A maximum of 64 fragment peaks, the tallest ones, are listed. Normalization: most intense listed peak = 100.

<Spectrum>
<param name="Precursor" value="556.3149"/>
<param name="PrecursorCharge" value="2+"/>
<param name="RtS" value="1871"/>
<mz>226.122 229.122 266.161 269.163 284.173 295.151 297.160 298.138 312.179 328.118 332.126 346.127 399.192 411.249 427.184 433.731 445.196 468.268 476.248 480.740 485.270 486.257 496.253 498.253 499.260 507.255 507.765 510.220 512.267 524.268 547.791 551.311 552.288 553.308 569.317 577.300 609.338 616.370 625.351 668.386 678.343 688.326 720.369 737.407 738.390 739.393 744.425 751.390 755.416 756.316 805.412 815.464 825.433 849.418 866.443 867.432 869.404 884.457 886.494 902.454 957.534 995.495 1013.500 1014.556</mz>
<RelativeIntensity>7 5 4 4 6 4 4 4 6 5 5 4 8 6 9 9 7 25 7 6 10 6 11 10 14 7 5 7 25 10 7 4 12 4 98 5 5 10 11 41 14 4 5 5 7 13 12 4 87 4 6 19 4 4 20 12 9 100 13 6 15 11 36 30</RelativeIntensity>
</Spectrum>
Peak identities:
- 616.370: y5
- 744.425: y6 +Q
- 815.464: y7 +A
- 886.494: y8 +A
- 957.534: y9 +A
- 1014.556: y10 +G
- 226.122: b3 +PGA
- 297.160: b4 +A
- 496.253: b6 +AQ
- 609.338: b7 +I
- 737.407: b8 +Q
- 866.443: b9 +E
- 485.270: y4-H2O
- 486.257: y4-NH3
- 499.260: y10-NH3++
- 720.369: b8-NH3
- 849.418: b9-NH3
- 269.163: a4
- 547.791: prec-NH3++
Suggested sequence: PGAAAQIQEVK, 99%
Mods: none
Formula: C48H82N14O16
Calculated mass: 1110.6033 Da
Bonds covered: 9 of 10
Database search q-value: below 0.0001
Protein match: Band 3 anion transport protein (SLC4A1, P02730)
Residues: 747-757
Neutral mass: 1110.615 Da
Cleavage: one end was not made by the enzyme

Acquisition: Source organism: Homo sapiens. Sample conditions: material: cerebral cortex; clinical group: chronic traumatic encephalopathy; extract: sarkosyl-insoluble fraction. Protein cleavage by trypsin. Spectra from timsTOF Pro.